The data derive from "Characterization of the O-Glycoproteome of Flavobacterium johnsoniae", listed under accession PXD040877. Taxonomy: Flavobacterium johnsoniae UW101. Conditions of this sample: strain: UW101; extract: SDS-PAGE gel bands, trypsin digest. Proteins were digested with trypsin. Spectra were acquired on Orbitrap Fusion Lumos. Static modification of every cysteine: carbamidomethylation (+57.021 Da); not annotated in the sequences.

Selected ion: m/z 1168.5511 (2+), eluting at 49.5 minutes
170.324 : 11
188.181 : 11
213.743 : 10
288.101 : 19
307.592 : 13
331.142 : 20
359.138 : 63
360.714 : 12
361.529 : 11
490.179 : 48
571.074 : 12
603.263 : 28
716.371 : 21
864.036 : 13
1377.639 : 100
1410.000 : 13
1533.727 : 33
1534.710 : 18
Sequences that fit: {"(+42.01)-MNAMISLGVPYSAQDVENAQR": "tentative"}
Neutral mass: 2335.088 Da
What each peak is: [(288.101, "b2"), (331.142, "a3"), (359.138, "b3"), (490.179, "b4"), (603.263, "b5"), (716.371, "y6"), (1533.727, "y14")]